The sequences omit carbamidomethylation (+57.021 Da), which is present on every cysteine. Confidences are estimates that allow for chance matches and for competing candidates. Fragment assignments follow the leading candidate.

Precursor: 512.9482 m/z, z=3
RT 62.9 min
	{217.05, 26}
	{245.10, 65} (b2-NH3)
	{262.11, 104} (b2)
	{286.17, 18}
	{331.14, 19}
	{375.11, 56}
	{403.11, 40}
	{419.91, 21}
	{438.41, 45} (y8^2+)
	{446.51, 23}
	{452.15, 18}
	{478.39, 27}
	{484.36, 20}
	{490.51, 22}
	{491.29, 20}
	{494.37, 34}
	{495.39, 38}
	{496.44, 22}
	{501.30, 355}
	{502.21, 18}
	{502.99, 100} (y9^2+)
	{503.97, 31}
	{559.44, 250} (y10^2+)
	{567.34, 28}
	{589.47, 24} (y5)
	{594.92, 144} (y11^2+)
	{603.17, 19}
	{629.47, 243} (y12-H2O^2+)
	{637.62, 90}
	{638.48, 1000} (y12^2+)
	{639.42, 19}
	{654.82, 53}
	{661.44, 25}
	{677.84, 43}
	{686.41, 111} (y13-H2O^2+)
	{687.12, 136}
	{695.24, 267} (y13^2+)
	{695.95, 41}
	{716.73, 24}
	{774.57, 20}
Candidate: FNSAIEASKVELTK
Conf.: almost certain
PTMs: none | Calculated mass: 1535.8195 Da | Bonds covered: 7 of 13 | Protein: Phosphoenolpyruvate-protein phosphotransferase (ptsI, P51183) | Residues: 45-58 | Organism: Staphylococcus aureus | Precursor neutral mass: 1535.823 Da | Stretches of unproven order: A7-K9, V10-K14

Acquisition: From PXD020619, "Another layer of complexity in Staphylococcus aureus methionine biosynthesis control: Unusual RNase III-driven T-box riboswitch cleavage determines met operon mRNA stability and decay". Sample origin: Staphylococcus aureus subsp. aureus str. Newman. Enzymatic digestion was performed using trypsin. Ion dissociation was performed by CID. Fragments were measured at unit resolution, so match them within 0.5 m/z.